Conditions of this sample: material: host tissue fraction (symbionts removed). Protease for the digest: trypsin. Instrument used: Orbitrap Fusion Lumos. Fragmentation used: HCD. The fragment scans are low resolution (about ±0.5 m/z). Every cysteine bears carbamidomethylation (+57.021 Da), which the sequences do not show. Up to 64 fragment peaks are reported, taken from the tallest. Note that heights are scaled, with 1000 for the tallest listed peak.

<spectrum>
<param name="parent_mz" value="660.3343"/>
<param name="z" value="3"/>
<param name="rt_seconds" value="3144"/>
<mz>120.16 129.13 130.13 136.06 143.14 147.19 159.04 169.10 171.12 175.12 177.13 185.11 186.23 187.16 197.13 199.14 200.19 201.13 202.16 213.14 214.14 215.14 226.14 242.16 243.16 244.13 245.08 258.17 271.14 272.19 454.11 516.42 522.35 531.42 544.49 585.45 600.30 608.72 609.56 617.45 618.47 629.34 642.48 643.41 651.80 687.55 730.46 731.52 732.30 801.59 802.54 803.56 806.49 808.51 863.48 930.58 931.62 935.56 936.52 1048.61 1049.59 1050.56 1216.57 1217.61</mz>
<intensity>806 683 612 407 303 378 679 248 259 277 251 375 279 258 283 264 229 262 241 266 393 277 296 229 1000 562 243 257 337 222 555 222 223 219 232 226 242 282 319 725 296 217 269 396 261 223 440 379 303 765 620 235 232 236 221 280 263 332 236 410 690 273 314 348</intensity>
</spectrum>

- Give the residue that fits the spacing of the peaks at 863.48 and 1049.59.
  A residue mass of 186.08, that of tryptophan (W), matches the observed gap of 186.11.

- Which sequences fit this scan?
  VNYDKENWEALTQQLK
Certainty: 99%

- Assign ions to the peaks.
  801.59,y7
617.45,y5
1049.59,b8
129.13,y1-H2O
159.04,imm W
730.46,y6
136.06,imm Y
214.14,b2
147.19,y1
618.47,y5 iso1
197.13,b2-NH3
930.58,y8
1050.56,b8 iso1
242.16,y2-H2O
516.42,y4
863.48,b7

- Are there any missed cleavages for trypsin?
  1; cleavage was missed after K5.

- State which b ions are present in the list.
  b2, b7 and b8.